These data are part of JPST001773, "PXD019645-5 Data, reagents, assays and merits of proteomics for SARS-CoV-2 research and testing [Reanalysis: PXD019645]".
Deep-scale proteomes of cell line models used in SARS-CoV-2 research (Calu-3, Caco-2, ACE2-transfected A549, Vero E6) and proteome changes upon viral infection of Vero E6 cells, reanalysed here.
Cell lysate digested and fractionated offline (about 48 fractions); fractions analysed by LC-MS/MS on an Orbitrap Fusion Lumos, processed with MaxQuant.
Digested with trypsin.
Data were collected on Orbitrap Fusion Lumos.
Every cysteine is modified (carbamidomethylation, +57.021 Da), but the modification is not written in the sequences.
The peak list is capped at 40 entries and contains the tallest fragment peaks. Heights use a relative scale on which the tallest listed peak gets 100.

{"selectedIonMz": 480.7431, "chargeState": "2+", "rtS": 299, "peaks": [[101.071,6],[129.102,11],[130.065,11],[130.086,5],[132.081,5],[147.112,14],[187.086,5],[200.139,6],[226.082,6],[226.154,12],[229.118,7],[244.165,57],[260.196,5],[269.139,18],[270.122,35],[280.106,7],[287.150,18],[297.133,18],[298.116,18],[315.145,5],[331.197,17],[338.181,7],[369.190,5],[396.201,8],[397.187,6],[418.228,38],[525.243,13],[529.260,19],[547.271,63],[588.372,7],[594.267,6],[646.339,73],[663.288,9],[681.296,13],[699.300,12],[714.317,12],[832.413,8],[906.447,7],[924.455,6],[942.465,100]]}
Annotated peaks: {"y1": 147.112, "y2": 244.165, "y3": 331.197, "y4": 418.228, "y5": 547.271, "y6": 646.339, "y7": 832.413, "b2": 315.145, "y1-H2O": 129.102, "y1-NH3": 130.086, "y2-H2O": 226.154, "y5-H2O": 529.260, "b2-H2O": 297.133, "b2-NH3": 298.116, "b3-H2O": 396.201, "b3-NH3": 397.187, "b4-H2O": 525.243, "a1": 101.071, "a2": 287.150, "internal-VE": 229.118}
Putative peptide: QWVESSPK
Confidence in the match: confident
Chemical formula: C43H65N11O14
Theoretical neutral mass: 959.4712 Da
Error: +0.4 ppm
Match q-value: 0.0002